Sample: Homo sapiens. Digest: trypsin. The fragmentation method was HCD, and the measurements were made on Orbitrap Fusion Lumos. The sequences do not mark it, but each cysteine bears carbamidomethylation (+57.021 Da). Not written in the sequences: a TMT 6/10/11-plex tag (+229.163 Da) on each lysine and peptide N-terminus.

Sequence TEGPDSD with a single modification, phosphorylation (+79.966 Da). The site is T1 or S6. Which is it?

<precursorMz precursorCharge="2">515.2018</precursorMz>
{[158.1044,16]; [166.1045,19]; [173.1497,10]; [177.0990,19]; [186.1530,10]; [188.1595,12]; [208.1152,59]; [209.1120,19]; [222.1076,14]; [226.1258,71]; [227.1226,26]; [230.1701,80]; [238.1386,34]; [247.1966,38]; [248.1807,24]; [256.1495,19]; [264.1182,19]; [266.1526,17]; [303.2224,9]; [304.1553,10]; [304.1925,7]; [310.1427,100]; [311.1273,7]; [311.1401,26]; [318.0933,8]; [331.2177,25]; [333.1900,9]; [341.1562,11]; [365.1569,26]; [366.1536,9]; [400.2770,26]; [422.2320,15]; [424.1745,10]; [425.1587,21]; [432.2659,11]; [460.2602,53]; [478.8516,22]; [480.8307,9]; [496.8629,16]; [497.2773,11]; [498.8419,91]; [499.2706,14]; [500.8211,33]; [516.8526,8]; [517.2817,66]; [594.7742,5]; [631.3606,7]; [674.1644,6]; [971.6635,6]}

The modification resides on S6; written in full, TEGPDS(ph)D. b1+ at 331.2177, b2+ at 460.2602 and b3+ at 517.2817: consistent with S6, not with T1.

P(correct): 98%
Peak assignments: {"intact tag": 230.1701, "a1+": 303.2224, "y3-H3PO4+": 318.0933, "b1+": 331.2177, "a2+": 432.2659, "b2+": 460.2602, "b3-H2O+": 499.2706, "b3+": 517.2817}